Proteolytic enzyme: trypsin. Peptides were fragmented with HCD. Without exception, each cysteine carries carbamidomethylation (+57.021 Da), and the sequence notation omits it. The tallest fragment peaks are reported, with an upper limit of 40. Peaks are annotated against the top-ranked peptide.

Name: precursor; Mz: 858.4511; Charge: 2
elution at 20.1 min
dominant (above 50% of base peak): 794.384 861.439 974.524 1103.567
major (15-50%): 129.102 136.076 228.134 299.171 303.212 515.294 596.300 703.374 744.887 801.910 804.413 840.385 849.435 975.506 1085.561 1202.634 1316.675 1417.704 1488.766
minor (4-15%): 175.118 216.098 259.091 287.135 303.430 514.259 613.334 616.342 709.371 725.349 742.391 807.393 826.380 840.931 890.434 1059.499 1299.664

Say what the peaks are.
129.10 [y1-H2O]; 216.10 [internal TN]; 228.13 [b2]; 287.14 [internal NAT]; 299.17 [b3]; 303.21 [y2]; 514.26 [b5]; 515.29 [y4]; 596.30 [b6-NH3]; 613.33 [b6]; 616.34 [y5]; 703.37 [y6]; 709.37 [y13^2]; 725.35 [b7-NH3]; 744.89 [y14^2]; 801.91 [y15^2]; 804.41 [y7]; 849.44 [precursor-H2O^2]; 861.44 [y8]; 974.52 [y9]; 1085.56 [y10-H2O]; 1103.57 [y10]; 1202.63 [y11]; 1299.66 [y12-NH3]; 1316.68 [y12]; 1417.70 [y13]; 1488.77 [y14]

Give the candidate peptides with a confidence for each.
LNATNVELGTSTPDRK
Assignment confidence: 0.99

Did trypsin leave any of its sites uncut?
The peptide has 1, after R15.

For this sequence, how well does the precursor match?
The calculated m/z equals 858.4498; accordingly, the error equals +1.6 ppm.